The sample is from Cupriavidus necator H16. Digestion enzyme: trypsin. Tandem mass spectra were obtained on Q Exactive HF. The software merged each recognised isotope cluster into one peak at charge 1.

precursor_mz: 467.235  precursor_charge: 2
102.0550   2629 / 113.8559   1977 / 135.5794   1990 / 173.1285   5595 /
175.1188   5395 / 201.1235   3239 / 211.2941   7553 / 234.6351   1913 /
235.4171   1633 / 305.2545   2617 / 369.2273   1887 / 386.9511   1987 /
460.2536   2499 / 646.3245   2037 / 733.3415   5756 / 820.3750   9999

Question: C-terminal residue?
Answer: It is arginine (R).

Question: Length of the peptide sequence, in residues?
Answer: It contains 9 residues.

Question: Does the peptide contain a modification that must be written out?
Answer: None.

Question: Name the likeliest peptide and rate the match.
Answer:
  ISSGEGVER (prob. 99%)

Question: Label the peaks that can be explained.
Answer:
820.3750	y8
733.3415	y7
173.1285	a2
175.1188	y1
201.1235	b2
102.0550	imm(E)
460.2536	y4
646.3245	y6

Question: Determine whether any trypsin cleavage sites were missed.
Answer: Missed sites: 0.

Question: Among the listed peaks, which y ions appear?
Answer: y1, y4, y6, y7 and y8.

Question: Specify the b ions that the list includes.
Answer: b2.

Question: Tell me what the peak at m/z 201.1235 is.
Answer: mz=201.1235; ion=b2; description=the first 2 residues (IS), charge 1+